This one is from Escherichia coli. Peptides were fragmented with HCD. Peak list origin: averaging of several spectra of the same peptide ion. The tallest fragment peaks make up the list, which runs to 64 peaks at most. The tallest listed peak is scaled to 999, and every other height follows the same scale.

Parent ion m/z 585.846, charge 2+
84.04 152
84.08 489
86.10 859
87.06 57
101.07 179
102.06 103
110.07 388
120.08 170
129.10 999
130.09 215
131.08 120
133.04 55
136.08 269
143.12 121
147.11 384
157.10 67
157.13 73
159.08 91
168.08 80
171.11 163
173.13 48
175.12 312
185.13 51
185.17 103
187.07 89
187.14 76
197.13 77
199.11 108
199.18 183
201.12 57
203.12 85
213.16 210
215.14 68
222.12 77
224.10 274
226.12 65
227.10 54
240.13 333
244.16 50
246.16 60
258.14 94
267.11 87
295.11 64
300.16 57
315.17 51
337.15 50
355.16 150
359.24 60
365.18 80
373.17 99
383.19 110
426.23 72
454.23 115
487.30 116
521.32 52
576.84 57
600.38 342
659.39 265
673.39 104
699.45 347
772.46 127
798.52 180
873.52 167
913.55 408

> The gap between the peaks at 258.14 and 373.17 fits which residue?
Difference 115.03, in line with aspartate (D) (residue mass 115.03).

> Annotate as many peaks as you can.
175.12 [y1] | 246.16 [y2] | 359.24 [y3] | 487.30 [y4] | 600.38 [y5] | 699.45 [y6] | 798.52 [y7] | 913.55 [y8] | 521.32 [y9++] | 258.14 [b2] | 373.17 [b3] | 240.13 [b2-H2O] | 355.16 [b3-H2O] | 454.23 [b4-H2O] | 102.06 [a1] | 576.84 [p-H2O++] | 84.04 [Imm-E-H2O] | 84.08 [Imm-K-NH3] | 86.10 [Imm-L/I] | 101.07 [Imm-Q]

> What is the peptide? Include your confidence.
1. EKDVVLQIAR (0.99)

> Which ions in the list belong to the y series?
y1, y2, y3, y4, y5, y6, y7, y8 and y9.